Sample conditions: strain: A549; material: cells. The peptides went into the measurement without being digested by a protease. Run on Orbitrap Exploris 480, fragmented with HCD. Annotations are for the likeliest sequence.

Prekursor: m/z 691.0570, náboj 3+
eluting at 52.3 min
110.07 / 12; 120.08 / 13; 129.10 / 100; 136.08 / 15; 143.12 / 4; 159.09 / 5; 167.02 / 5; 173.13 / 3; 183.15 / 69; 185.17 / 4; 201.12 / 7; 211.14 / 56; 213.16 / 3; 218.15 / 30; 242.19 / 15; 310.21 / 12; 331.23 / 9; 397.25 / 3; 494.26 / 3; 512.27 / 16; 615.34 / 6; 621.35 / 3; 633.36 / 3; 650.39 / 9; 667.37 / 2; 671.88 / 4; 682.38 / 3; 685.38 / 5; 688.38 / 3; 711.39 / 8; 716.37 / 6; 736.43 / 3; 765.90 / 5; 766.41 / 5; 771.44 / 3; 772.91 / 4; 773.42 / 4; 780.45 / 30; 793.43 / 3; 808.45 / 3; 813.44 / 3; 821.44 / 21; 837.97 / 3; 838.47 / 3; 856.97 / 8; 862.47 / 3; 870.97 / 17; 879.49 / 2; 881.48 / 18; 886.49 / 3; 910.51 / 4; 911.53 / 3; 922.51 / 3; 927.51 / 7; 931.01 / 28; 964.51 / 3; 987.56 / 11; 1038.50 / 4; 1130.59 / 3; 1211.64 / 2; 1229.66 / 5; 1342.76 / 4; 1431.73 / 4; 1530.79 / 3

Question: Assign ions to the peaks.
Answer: y2 +KA 218.15, y3 +L 331.23, y6 +YGV 650.39, y9 +AQD 964.51, y14 2+ 780.45, y15 2+ +D 837.97, y16 2+ +S 881.48, y17 2+ +V 931.01, y18 2+ +L 987.56, b2 +PL 211.14, b3 +V 310.21, b4 +S 397.25, b5 +D 512.27, b13 2+ 711.39, b15 2+ +YG 821.44, b16 2+ +V 870.97, b17 2+ +L 927.51, y2-NH3 201.12, y6-NH3 633.36, y14-H2O 2+ 771.44, y17-NH3 2+ 922.51, b5-H2O 494.26, a2 183.15, precursor-NH3 3+ 685.38, int. LV-CO 185.17, int. LV 213.16, int. LK 242.19, Y immonium 136.08, y15 2+ isotope 838.47

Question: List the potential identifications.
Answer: PLVSDPKRTIAQDYGVLKA
Est. probability: 0.99

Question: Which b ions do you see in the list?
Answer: b2, b3, b4, b5, b13, b15, b16 and b17.

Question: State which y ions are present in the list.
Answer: y2, y3, y6, y9, y14, y15, y16, y17 and y18.